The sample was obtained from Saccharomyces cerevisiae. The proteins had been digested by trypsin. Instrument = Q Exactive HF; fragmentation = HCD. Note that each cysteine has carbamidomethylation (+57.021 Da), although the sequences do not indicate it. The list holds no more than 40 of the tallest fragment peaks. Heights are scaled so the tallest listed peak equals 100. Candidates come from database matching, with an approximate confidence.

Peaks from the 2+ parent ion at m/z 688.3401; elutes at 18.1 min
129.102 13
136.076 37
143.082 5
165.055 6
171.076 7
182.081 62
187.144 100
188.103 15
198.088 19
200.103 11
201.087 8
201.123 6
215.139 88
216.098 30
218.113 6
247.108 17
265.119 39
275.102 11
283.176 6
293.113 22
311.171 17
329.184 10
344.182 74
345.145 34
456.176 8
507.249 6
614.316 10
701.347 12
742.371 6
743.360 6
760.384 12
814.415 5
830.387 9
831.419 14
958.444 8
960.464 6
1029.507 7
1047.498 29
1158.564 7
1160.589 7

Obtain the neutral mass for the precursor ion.
With 1.00728 as the proton mass, (m/z − 1.00728) × 2 = 1374.666 Da.

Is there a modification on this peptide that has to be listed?
No, none.

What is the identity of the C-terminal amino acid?
Alanine [A].

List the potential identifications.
{"NTISEAGDKLEQA": "99%"}

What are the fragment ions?
188.103 = a2; 198.088 = b2-H2O; 200.103 = y2-H2O; 201.087 = y2-NH3; 216.098 = b2; 218.113 = y2; 311.171 = b3-H2O; 329.184 = b3; 742.371 = y7-H2O; 743.360 = y7-NH3; 760.384 = y7; 831.419 = y8; 960.464 = y9; 1029.507 = b10; 1047.498 = y10; 1158.564 = b11; 1160.589 = y11

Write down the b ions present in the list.
b2, b3, b10 and b11.